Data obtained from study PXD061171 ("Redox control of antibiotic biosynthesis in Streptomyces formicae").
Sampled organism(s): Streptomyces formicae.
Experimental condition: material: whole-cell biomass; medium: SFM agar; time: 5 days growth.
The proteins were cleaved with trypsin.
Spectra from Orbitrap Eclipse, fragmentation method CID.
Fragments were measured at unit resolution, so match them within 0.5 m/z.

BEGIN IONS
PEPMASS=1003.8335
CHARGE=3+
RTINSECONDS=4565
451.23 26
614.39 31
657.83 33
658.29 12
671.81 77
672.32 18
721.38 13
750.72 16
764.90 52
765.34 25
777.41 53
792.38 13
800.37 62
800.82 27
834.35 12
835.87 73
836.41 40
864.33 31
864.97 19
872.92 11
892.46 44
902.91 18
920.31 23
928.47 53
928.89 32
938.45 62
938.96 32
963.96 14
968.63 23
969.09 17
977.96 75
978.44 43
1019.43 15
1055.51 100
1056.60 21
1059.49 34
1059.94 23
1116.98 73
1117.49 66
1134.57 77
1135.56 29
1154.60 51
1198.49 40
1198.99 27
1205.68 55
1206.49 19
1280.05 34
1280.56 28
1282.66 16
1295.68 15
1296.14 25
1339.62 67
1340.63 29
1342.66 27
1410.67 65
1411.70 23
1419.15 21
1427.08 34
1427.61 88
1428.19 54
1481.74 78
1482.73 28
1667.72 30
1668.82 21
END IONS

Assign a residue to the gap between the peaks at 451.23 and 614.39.
They sit 163.16 apart, and that matches tyrosine (Y) (residue mass 163.06).

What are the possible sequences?
(tmtpro)-DATEAGAVDAHWAAGQVYDYYK(tmtpro)
Reliability: near certain, 99%

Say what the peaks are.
{"451.23": "y1", "614.39": "y2", "777.41": "y3", "892.46": "y4", "1055.51": "y5", "1154.60": "y6", "1282.66": "y7", "1339.62": "y8", "1410.67": "y9", "1481.74": "y10", "1667.72": "y11", "834.35": "y11^2", "902.91": "y12^2", "938.45": "y13^2", "1295.68": "y21^2", "721.38": "b4", "792.38": "b5", "1019.43": "b8", "1134.57": "b9", "1205.68": "b10", "1342.66": "b11", "671.81": "b11^2", "764.90": "b12^2", "800.37": "b13^2", "835.87": "b14^2", "928.47": "b16^2", "977.96": "b17^2", "1059.49": "b18^2", "1116.98": "b19^2", "1198.49": "b20^2", "1280.05": "b21^2", "969.09": "b17-H2O^2", "864.33": "b15^2 or y21^3", "1056.60": "y5 13C", "1135.56": "b9 13C", "1206.49": "b10 13C", "1340.63": "y8 13C", "1411.70": "y9 13C", "1482.73": "y10 13C", "1668.82": "y11 13C"}

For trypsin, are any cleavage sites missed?
No site was missed.

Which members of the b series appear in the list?
b4, b5, b8, b9, b10, b11, b12, b13, b14, b16, b17, b18, b19, b20 and b21.

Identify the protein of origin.
Zinc metalloproteinase / aureolysin (KY5_6977c, A0A291QKM1), residues 371 to 392.

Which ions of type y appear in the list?
y1, y2, y3, y4, y5, y6, y7, y8, y9, y10, y11, y12, y13 and y21.